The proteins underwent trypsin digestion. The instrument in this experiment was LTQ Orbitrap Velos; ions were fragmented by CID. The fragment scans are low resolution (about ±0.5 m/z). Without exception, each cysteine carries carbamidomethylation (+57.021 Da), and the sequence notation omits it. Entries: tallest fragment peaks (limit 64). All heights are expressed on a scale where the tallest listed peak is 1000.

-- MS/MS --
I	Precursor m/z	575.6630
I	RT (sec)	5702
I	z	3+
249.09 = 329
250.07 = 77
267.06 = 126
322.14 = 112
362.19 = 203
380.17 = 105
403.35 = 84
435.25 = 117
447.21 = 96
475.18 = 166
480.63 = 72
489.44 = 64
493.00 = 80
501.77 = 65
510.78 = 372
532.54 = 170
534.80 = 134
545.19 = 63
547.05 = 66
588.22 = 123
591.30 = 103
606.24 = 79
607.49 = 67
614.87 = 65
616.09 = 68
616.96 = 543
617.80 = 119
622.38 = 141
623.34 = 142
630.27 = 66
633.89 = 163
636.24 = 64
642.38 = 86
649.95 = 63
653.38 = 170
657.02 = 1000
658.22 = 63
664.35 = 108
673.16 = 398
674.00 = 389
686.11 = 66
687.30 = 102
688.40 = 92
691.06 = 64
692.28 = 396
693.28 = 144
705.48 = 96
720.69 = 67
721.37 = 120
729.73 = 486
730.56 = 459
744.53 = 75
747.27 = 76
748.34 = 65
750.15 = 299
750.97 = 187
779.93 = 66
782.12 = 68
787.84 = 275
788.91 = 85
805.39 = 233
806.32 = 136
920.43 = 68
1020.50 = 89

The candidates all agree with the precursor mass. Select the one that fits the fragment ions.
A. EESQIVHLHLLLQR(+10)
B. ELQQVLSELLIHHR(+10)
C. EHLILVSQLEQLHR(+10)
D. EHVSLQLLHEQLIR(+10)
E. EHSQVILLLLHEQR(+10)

C.

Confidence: confident, 99%
Peak labels:
- 249.09: b2-H2O
- 267.06: b2
- 322.14: y2
- 362.19: b3-H2O
- 380.17: b3
- 403.35: y6^2
- 435.25: y3
- 475.18: b4-H2O
- 501.77: y8-H2O^2
- 510.78: y8^2
- 545.19: y4-H2O
- 588.22: b5-H2O
- 606.24: b5
- 616.96: y10^2
- 673.16: y11^2
- 687.30: b6-H2O
- 692.28: y5
- 693.28: y5 M+1
- 705.48: b6
- 729.73: y12^2
- 805.39: y6
- 806.32: y6 M+1
- 920.43: b8
- 1020.50: y8